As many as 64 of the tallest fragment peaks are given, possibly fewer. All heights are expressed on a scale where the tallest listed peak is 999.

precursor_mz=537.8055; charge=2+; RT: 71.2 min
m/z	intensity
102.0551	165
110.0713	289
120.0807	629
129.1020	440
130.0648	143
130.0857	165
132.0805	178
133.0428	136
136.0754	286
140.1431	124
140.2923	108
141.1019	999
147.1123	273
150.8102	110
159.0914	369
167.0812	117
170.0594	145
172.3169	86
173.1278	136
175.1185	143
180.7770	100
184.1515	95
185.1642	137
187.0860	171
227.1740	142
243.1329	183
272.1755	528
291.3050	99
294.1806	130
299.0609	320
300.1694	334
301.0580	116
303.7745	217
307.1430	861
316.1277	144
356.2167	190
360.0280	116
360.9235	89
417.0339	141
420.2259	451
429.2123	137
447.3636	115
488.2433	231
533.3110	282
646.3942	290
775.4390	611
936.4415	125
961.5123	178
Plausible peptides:
#1 LWELLLC[Carbamidomethyl]K | 0.99
Molecular formula: C51H83N11O12S
Theoretical neutral mass: 1073.5943 Da
Precursor error: +2.0 ppm
Matched intensity: 47%
Backbone bonds with an ion: 7 of 7
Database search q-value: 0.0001
From protein: Spectrin alpha chain, non-erythrocytic 1-like (LOC116308157, A0A6P8J9G7)
Location: 133-140
Annotated peaks: 147.11 y1, 307.14 y2, 420.23 y3, 533.31 y4, 646.39 y5, 775.44 y6, 961.51 y7, 300.17 b2, 429.21 b3, 129.10 y1-18, 130.09 y1-17, 272.18 a2, 356.22 internal ELL, 102.06 immonium E, 133.04 immonium C(cam), 159.09 immonium W

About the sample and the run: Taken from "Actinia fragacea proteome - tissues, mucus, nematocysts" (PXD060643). Organism of origin: Actinia fragacea. The sample: material: nematocysts; extract: SDT buffer protein extract, trypsin digest. Proteins were proteolysed with trypsin. Spectrometer: Q Exactive HF.